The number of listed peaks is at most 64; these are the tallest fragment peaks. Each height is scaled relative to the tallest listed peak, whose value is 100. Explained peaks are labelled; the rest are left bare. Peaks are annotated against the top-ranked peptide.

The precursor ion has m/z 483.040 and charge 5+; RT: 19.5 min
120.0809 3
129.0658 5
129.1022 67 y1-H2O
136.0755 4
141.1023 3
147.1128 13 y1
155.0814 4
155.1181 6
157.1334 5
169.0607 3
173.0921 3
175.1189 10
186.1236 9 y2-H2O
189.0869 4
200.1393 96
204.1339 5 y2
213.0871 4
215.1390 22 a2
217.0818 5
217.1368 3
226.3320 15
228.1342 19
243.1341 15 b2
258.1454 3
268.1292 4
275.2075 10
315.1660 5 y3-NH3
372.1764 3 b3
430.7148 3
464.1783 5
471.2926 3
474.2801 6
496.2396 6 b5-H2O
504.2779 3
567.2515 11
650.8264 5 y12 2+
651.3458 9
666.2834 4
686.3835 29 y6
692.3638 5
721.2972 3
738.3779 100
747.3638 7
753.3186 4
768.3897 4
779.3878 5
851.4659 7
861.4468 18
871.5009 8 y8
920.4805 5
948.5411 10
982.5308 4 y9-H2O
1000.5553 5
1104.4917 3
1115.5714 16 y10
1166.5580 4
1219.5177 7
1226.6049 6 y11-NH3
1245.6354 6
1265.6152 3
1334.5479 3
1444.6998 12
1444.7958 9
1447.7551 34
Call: LEEAAKPDEQGQDEGKPEKQGK
Estimated confidence: 0.90
Molecular formula: C100H163N29O40 | Monoisotopic mass: 2410.1612 Da | Intensity explained: 29% | From protein: Transcription elongation factor A like 3 (Tceal6, M0RBL8) | Residues: 48-69 | Protein's organism: Rattus norvegicus | Precursor neutral mass: 2410.164 Da | Residues whose order the peaks leave open: L1-E2, A4-Q10, G11-Q12, D13-E14, G15-K16, P17-Q20

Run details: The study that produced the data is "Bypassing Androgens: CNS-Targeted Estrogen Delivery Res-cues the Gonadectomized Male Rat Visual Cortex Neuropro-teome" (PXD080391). Sample source (organism): Rattus norvegicus. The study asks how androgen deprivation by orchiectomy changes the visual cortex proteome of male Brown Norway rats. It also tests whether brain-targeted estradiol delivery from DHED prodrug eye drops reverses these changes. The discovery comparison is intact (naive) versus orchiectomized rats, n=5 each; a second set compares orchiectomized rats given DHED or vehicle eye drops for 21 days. Sample details: strain: Brown Norway; material: visual cortex; treatment: orchiectomy. The protein sample was treated with trypsin for digestion. Run on Orbitrap Exploris 480.